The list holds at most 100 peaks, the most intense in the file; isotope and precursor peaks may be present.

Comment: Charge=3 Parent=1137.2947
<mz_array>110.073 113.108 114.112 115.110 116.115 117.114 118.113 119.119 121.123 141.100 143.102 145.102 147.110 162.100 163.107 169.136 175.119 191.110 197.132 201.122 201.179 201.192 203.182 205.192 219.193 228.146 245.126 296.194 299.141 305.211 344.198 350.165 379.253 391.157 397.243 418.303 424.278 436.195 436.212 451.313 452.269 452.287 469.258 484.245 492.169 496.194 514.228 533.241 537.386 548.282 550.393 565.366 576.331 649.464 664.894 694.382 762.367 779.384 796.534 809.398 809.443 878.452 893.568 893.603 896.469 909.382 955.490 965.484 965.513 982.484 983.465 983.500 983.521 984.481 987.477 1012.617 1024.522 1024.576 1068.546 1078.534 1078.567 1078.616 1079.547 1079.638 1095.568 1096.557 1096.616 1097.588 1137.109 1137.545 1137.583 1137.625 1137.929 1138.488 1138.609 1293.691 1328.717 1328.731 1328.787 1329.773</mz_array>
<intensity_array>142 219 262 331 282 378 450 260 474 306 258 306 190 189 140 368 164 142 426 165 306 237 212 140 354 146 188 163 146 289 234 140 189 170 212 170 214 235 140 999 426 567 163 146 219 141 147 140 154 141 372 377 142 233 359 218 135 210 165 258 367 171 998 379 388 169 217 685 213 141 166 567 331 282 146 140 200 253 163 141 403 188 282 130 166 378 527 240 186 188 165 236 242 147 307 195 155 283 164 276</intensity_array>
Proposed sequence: [iTRAQ8plex]-FIEDSSIPVVTVFNNDPSNHPFVVK[iTRAQ8plex], 99%
PTMs: an iTRAQ 8-plex tag on the N-terminus and an iTRAQ 8-plex tag on K25
Molecular formula: C143[13C]14H241N37[15N]2O45
Precursor mass error: +13.0 ppm
Share of listed intensity explained: 41%
Protein: Protein disulfide-isomerase (Ahy_A07g033739, A0A445C9Y8)
Residues: 241-265
Order not fixed by the main ion series: E3-D4, P8-D16, P17-H20
Peak identities:
451.313	y1
893.568	y5
965.484	b6-H2O
452.287	b1
983.500	b6
1096.616	b7
118.113	reporter
1078.567	b7-H2O
896.469	b5
117.114	reporter
565.366	b2
550.393	y2
809.443	b4
664.894	y9^2
115.110	reporter
116.115	reporter
114.112	reporter
119.119	reporter
436.195	PSNH internal
344.198	PFV internal
649.464	y3
113.108	reporter
424.278	a1
878.452	b5-H2O
796.534	y4
1328.787	y9
537.386	a2
299.141	PSN internal
110.073	immonium H

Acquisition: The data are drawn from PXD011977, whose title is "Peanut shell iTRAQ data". Derived from Arachis hypogaea. Experimental condition: run type: fraction series; material: shell; extract: high-pH reversed-phase peptide fraction; itraq channels: mixed treatment conditions. The proteins underwent trypsin digestion. MS/MS acquired on TripleTOF 5600.